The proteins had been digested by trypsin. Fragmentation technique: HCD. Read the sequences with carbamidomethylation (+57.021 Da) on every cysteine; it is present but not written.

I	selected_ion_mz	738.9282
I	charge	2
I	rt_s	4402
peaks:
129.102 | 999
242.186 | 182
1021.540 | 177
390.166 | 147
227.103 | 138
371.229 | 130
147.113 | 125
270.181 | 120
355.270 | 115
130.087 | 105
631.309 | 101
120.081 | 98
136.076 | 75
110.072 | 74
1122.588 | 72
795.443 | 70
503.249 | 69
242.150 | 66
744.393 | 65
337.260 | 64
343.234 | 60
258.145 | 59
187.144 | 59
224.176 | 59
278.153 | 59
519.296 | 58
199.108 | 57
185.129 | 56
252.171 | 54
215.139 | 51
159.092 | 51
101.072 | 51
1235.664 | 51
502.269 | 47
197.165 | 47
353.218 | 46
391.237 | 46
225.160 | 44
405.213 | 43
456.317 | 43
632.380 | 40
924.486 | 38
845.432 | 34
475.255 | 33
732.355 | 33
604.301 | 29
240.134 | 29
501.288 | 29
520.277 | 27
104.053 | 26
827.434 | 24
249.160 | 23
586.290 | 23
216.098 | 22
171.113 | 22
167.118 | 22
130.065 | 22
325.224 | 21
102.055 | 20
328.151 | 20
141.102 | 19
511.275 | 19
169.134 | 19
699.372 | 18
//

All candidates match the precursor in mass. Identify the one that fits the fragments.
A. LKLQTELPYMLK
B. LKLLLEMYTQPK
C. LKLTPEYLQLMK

Pick C, LKLTPEYLQLMK.

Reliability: firm
Annotation:
  129.10 y_1-H2O
  242.19 b_2
  1021.54 y_8
  390.17 int(PEY)
  147.11 y_1
  355.27 b_3
  130.09 y_1-NH3
  631.31 int(PEYLQ)
  136.08 immonium Y
  1122.59 y_9
  795.44 y_6
  503.25 int(PEYL)
  744.39 int(PEYLQL)
  337.26 b_3-H2O
  343.23 int(KLT)
  224.18 b_2-H2O
  278.15 y_2
  519.30 y_4
  101.07 immonium Q
  1235.66 y_10
  502.27 y_4-NH3
  391.24 y_3
  225.16 b_2-NH3
  405.21 int(YLQ)
  456.32 b_4
  632.38 y_5
  924.49 y_7
  501.29 y_4-H2O
  104.05 immonium M
  325.22 int(KLT-H2O)
  102.06 immonium E
  328.15 int(TPE)
  511.28 y_8^2